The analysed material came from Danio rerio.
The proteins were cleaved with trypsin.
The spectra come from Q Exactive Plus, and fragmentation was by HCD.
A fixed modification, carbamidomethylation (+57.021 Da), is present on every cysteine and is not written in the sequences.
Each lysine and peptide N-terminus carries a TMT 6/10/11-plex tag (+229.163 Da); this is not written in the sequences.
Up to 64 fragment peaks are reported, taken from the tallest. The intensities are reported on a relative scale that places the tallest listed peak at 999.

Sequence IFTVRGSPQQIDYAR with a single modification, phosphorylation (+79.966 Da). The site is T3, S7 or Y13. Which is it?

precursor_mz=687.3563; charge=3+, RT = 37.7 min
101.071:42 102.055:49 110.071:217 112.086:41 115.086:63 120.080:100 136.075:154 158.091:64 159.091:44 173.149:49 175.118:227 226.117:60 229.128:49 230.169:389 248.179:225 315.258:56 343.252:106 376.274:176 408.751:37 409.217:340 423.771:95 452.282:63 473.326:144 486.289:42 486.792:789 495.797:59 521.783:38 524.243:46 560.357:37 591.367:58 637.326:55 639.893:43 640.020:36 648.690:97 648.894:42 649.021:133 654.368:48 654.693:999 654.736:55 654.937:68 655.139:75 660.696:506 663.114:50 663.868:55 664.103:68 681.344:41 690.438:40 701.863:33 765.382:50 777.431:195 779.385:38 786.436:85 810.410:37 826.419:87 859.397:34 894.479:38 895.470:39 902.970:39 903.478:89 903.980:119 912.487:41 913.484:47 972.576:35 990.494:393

Ion evidence (b5^2 at 423.771, b6^2 at 452.282 and b3 at 591.367) fits S7, not T3. Compatible with y3 at 409.217, b12^2 at 826.419 and y8 at 990.494: S7. Not compatible: Y13. IFTVRGS[Phospho]PQQIDYAR, with S7 as the site.

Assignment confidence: confident
Peak assignments: y1 175.118 | y3 409.217 | y4 524.243 | y5 637.326 | y6 765.382 | y8 990.494 | y14^2 859.397 | b1 343.252 | b3 591.367 | b4 690.438 | b5^2 423.771 | b6^2 452.282 | b12^2 826.419 | y1-NH3 158.091 | y2-NH3 229.128 | y14-H3PO4^2 810.410 | b7-H3PO4 972.576 | b7-H3PO4^2 486.792 | b12-H3PO4^2 777.431 | b14-H3PO4^2 894.479 | a1 315.258 | precursor-H3PO4^3 654.693 | precursor-H2O^3 681.344 | internal-PQ 226.117 | imm(Q) 101.071 | imm(R-NH3) 112.086 | imm(F) 120.080 | imm(Y) 136.075 | cleaved tag 230.169